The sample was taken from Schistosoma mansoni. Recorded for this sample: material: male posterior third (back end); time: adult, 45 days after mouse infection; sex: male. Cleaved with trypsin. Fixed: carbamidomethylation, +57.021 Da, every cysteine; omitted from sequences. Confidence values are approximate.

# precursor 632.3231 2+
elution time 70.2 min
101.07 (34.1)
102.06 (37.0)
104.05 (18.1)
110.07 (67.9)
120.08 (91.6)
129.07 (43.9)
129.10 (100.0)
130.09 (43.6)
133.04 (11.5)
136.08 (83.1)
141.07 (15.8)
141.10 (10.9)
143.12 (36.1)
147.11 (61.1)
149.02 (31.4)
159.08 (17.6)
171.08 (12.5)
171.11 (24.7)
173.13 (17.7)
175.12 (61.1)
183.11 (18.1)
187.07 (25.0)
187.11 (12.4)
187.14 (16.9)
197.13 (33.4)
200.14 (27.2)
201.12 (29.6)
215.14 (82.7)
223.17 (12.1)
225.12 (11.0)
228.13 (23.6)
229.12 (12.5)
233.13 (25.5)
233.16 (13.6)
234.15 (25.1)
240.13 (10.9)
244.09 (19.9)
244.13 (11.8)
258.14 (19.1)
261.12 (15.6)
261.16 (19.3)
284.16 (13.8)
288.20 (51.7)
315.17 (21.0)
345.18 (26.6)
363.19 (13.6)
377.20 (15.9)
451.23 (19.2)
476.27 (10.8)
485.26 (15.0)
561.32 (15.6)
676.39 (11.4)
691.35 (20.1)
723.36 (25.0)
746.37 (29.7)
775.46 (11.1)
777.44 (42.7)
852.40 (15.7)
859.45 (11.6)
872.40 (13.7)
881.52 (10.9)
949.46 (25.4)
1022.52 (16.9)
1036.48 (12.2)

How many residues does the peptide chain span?
Residue count: 13.

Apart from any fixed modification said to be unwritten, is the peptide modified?
No.

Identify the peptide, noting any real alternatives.
AGDSGVTSLIESK
Probability correct: 99%
Could also be: none close

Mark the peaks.
129.10: y1-H2O | 147.11: y1 | 129.07: b2 | 130.09: y1-NH3 | 777.44: y7 | 102.06: immonium E | 101.07: a2 | 345.18: y3-H2O | 234.15: y2 | 244.09: b3 | 363.19: y3 | 676.39: y6 | 476.27: y4

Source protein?
Putative lung seven transmembrane receptor (A0A3Q0KSQ0), residues 69 to 81.

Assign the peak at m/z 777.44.
The ion y7 accounts for m/z 777.44: the last 7 residues (TSLIESK), charge 1+.

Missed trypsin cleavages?
No site was missed.